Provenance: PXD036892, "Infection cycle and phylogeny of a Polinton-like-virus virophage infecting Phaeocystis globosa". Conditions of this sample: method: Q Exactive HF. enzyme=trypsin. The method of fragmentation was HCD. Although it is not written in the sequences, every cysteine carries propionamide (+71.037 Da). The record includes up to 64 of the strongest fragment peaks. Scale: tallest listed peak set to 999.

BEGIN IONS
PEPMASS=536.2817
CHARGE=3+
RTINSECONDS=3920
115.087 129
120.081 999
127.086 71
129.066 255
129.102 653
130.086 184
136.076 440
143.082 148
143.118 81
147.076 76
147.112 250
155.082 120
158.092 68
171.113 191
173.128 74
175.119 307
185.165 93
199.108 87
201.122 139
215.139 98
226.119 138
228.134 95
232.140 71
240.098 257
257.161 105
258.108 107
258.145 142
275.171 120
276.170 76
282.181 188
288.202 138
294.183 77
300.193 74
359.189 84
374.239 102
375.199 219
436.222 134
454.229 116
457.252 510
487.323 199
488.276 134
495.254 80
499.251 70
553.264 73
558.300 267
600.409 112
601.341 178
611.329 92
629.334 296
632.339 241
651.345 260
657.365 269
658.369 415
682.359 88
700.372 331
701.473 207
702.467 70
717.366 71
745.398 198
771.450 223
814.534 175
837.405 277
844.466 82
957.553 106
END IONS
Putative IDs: {"FKGALDFQAATPQGR": 0.99}
Mass error: -1.9 ppm; Backbone bonds with an ion: 8 of 14; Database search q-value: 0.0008; From protein: transketolase (PANT1444_LOCUS1571, A0A7S0E1X1); Residues: 470-484; Stretches of unproven order: F1-K2, G3-D6, F7-Q8, P12-Q13
Labelled peaks: y(1) at 175.119, y(2) at 232.140, y(4) at 457.252, y(5) at 558.300, y(6) at 629.334, y(7) at 700.372, b(2) at 276.170, b(6) at 632.339, b(8)++ at 454.229, y(1)-NH3 at 158.092, y(6)-H2O at 611.329, y(7)-H2O at 682.359, int. KGA at 257.161, F immonium at 120.081